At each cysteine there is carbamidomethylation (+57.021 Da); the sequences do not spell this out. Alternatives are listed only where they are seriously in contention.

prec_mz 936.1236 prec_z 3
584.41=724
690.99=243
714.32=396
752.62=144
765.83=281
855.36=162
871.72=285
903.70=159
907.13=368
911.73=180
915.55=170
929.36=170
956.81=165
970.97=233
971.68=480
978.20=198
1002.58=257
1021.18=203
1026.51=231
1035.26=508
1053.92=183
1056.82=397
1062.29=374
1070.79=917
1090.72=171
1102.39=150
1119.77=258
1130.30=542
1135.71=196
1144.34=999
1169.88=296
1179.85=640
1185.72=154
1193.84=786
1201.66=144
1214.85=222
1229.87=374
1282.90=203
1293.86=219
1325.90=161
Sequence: RLQADPSFSPQRFPNAQQAFVAEDS
ID confidence: 99%
PTMs: none
Chemical formula: C123H184N36O40
Mass error: +0.7 ppm
Share of listed intensity explained: 56%
Cleavages seen: 15 of 24
Protein: BCL2-associated athanogene 6 (BAG6, A0ABM5FIA6)
Location: 1173-1197
Species: Pogona vitticeps
Stretches of unproven order: L2-A4, P6-F8, P10-F13, A22-E23, D24-S25
Peaks accounted for: {"1179.85": "y11+", "1169.88": "y21++", "1325.90": "y24++", "584.41": "b5+", "915.55": "b8+", "1002.58": "b9+", "765.83": "b13++", "871.72": "b15++", "907.13": "b16++", "970.97": "b17++", "1035.26": "b18++", "1070.79": "b19++", "714.32": "b19+++", "1144.34": "b20++", "1193.84": "b21++", "1293.86": "b23++"}

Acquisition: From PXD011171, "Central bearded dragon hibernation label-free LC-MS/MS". The specimen is from Pogona vitticeps. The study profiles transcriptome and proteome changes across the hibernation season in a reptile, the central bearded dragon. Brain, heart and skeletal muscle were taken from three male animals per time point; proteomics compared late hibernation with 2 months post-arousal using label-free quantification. The peptides come from proteins digested with trypsin. Data acquired on Orbitrap Fusion Lumos. MS2 resolution: low (0.5 m/z tolerance).